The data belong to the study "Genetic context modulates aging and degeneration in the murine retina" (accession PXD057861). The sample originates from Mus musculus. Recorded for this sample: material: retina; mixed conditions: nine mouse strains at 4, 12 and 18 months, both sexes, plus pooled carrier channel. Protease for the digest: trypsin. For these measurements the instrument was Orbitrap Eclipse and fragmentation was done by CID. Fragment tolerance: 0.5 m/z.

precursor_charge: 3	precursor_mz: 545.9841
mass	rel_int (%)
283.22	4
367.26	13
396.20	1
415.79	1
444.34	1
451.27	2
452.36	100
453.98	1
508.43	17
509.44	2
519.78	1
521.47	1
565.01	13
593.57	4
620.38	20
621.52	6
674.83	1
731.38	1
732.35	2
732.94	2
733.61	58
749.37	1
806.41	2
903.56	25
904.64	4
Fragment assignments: y8++ = 452.36 | y4 or b7++ = 508.43 | b8++ = 565.01 | b9++ = 593.57 | b3 = 620.38 | y6-NH3 = 732.35 | b4 = 733.61 | y8 = 903.56 | y8 13C = 904.64
Call: (tmtpro)-TDVLPGQLGYLR (confidence 0.99)
Chemical formula: C68[13C]7H123N17[15N]2O21
Monoisotopic mass: 1634.9316 Da
Protein match: Retinol-binding protein 3 (Rbp3, P49194)
Position in protein: 734-745
Measured neutral mass: 1634.930 Da